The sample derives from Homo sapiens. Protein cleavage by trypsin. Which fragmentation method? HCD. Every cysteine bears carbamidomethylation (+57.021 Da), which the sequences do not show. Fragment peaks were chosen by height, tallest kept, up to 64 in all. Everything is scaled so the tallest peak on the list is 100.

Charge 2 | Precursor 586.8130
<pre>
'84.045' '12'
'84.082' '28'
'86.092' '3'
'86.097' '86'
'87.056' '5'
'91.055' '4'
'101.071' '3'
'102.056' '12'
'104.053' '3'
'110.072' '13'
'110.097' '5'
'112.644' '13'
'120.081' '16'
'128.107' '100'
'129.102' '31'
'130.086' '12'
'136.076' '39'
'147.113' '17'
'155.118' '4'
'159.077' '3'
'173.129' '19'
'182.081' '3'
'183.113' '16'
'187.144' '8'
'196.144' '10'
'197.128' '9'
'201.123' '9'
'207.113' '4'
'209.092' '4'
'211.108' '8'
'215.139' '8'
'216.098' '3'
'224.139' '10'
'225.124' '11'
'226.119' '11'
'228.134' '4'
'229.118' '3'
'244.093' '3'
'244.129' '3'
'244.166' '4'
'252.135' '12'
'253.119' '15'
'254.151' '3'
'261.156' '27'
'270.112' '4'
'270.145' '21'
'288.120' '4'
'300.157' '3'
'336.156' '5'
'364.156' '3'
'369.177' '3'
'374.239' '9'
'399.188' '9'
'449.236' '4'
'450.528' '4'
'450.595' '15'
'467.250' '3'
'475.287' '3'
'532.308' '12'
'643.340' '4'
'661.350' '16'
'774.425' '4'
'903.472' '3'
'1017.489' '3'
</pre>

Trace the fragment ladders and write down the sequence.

Given a precursor m/z of 586.8130 and a charge of 2+, the neutral mass equals 1171.611 Da.

y series (read from the C-terminus; start 19.018, water plus a proton):
y1 147.113: +128.095 = K
y2 261.156: +114.043 = N
y3 374.239: +113.083 = L/I
y4 475.287: +101.048 = T
y5 532.308: +57.021 = G
y6 661.350: +129.042 = E
y8 903.472: +242.122 = a gap consistent with E + L/I, or K + N
Beyond the last y ion, up to the whole peptide (MH+): 269.15 = an unresolved gap

The b-ion series, read from the N-terminus, with a start of 1.007 (one proton):
b(n) 270.145: +269.138 = an unresolved gap
b(n) 399.188: +129.043 = E

Between the cleavages of b 399.188 and y 661.350, by the precursor mass: 113.09 = L/I

Result: [gap 269.138]ELEGTLNK, incomplete where a mass is shown. L = Leu or Ile.

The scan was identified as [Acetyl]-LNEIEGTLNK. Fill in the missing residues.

- [Acetyl]-LN: calculated 269.138, observed 269.138
Total: 1171.608 Da calculated, 1171.611 Da from the precursor.

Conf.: 99%
Peak labels:
y1	147.113
y2	261.156
y3	374.239
y4	475.287
y5	532.308
y6	661.350
y8	903.472
b2	270.145
b3	399.188
y1-H2O	129.102
y1-NH3	130.086
y2-NH3	244.129
y6-H2O	643.340
b2-H2O	252.135
b2-NH3	253.119
a1	128.107
int GT	159.077
int TL-CO	187.144
int TL-H2O	197.128
int TL	215.139
int NE-CO	216.098
int LN	228.134
int NE	244.093
int EGT	288.120
int IEG	300.157
imm. E-H2O	84.045
imm. K-NH3	84.082
imm. L/I	86.097
imm. N	87.056
imm. E	102.056